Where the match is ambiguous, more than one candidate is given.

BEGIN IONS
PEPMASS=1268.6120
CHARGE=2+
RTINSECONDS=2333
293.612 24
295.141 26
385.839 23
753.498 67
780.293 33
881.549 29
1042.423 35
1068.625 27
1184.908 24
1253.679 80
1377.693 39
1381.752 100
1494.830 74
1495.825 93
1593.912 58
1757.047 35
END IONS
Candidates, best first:
- ELDC(+57.02)FDYVIQGEGEQPLLALAR | 90%
PTMs: carbamidomethylation on C4
Monoisotopic mass: 2535.2315 Da
Matched intensity: 74%
From protein: Radical SAM domain protein (MXAN_4600, Q1D3K5)
Species: Myxococcus xanthus
Neutral mass: 2535.209 Da
Peak annotations: y7 = 753.498 | y8 = 881.549 | y12 = 1253.679 | y13 = 1381.752 | y14 = 1494.830 | y15 = 1593.912 | b6 = 780.293 | b8 = 1042.423 | y14+i = 1495.825

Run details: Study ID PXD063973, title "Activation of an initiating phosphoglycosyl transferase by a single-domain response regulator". The sample was sourced from Myxococcus xanthus DK 1622. Peptides were generated by digestion with trypsin. Spectra were acquired by HCD fragmentation; the instrument was Orbitrap Exploris 480.